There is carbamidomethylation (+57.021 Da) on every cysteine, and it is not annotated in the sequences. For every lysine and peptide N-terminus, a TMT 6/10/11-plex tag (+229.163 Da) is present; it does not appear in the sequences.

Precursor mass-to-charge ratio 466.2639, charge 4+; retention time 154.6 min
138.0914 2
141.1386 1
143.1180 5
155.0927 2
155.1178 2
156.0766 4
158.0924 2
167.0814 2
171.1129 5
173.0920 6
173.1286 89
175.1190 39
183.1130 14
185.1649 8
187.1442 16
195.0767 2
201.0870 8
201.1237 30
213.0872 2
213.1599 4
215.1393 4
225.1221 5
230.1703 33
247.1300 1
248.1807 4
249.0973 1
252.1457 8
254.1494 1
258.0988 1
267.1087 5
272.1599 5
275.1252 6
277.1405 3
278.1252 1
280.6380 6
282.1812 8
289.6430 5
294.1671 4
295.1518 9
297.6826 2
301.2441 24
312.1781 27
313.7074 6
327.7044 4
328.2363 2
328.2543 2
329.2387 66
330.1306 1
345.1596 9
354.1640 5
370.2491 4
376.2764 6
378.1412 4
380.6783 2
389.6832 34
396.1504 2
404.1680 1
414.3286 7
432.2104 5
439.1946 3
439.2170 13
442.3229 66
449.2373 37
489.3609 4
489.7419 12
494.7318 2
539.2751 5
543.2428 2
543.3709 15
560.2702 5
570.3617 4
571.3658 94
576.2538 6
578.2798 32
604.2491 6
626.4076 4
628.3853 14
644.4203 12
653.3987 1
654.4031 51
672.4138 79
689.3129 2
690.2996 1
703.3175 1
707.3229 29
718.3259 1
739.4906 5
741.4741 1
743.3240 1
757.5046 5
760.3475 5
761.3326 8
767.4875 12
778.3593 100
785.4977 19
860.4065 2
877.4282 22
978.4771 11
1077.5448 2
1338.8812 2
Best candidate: VLETLVTVAEEHHR - 0.99
Calculated mass: 1861.0261 Da; Error: +0.2 ppm; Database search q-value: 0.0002; Protein match: HEAT repeat-containing protein 5A (HEATR5A, Q86XA9); Protein positions: 1926-1939; Protein's organism: Homo sapiens; Precursor neutral mass: 1861.026 Da; Residues the ladder does not order: none
Interpreted peaks: y6 (778.3593), b3 (571.3658), int. VT-CO (173.1286), b4 (672.4138), b1 (329.2387), b2 (442.3229), b4-H2O (654.4031), y1 (175.1190), y3 (449.2373), y6++ (389.6832), cleaved tag (230.1703), y4 (578.2798), int. VT (201.1237), y5 (707.3229), y2 (312.1781), a1 (301.2441), y7 (877.4282), b5 (785.4977), int. TL-CO (187.1442), a3 (543.3709), int. VT-H2O (183.1130), y7++ (439.2170), b5-H2O (767.4875), y8++ (489.7419), a4 (644.4203), y8 (978.4771), y5-H2O++ (345.1596), y2-NH3 (295.1518), y6-NH3 (761.3326), int. LV-CO (185.1649), int. AE (201.0870), a2 (414.3286), int. HH (275.1252), y4-H2O++ (280.6380), int. AE-CO (173.0920), a5 (757.5046), int. EH (267.1087), y3++ (225.1221), y4++ (289.6430), int. VA (171.1129), int. TVA (272.1599), y4-H2O (560.2702), y5++ (354.1640), y3-NH3 (432.2104), y9++ (539.2751), y6-H2O (760.3475), int. VA-CO (143.1180), int. TL (215.1393), y2-H2O (294.1671), int. LV (213.1599), int. EEH-H2O (378.1412), y1-NH3 (158.0924), y5-H2O (689.3129), y9 (1077.5448), int. EEH (396.1504), y7-NH3 (860.4065), y6-H2O++ (380.6783), int. EH-H2O (249.0973), int. AEE (330.1306), int. HH-CO (247.1300), y5-NH3 (690.2996), int. EHH (404.1680), int. TVA-H2O (254.1494)

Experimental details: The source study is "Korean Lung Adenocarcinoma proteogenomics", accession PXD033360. Species: Homo sapiens. enzyme=trypsin. The instrument in this experiment was Q Exactive; ions were fragmented by HCD.